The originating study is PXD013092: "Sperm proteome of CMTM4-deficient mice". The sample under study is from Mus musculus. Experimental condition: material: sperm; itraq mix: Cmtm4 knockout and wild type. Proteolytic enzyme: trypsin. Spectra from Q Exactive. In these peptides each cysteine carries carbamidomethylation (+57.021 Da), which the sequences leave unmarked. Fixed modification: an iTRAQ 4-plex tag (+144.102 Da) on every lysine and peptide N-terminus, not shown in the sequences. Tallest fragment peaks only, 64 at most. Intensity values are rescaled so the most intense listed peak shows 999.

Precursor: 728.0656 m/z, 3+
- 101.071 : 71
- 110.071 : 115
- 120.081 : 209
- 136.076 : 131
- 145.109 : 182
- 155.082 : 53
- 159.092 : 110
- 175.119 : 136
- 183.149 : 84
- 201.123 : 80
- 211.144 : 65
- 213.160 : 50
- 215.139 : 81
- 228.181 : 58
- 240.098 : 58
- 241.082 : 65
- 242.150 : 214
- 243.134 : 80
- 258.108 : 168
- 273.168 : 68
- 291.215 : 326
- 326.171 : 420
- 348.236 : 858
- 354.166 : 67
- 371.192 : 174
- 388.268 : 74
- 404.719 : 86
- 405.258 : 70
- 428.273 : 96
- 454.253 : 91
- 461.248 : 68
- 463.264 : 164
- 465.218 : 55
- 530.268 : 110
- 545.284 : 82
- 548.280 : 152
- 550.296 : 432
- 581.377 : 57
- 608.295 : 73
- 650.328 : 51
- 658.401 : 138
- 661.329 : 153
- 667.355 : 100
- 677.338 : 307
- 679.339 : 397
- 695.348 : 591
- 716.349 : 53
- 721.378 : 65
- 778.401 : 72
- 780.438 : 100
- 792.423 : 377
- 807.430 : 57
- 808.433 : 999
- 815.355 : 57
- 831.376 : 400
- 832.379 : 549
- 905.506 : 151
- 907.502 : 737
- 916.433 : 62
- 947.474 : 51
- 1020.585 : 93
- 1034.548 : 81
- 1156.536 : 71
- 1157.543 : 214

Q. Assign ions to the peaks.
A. 291.215 y1 +K, 348.236 y2 +G, 463.264 y3 +D, 550.296 y4 +S, 679.339 y5 +E, 792.423 y6 +L, 905.506 y7 +I, 1034.548 y8 +E, 273.168 b1 +Q, 461.248 b3 +ST, 548.280 b4 +S, 695.348 b5 +F, 808.433 b6 +L, 907.502 b7 +V, 1020.585 b8 +L, 661.329 y5-H2O, 530.268 b4-H2O, 677.338 b5-H2O, 667.355 a5, 780.438 a6, 213.160 internal LV, 215.139 internal EI-CO, 240.098 internal QE-H2O, 242.150 internal LQ, 243.134 internal EI, 258.108 internal QE, 371.192 internal LQE, 101.071 immonium Q, 120.081 immonium F, 145.109 cleaved tag

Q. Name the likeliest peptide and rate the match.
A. {"QSTSFLVLQEILESDGK": "99%"}

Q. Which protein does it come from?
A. PDZ and LIM domain protein 1 (Pdlim1, O70400), residues 210 to 226.

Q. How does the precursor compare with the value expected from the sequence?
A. Calc. m/z 728.0664, error -1.0 ppm.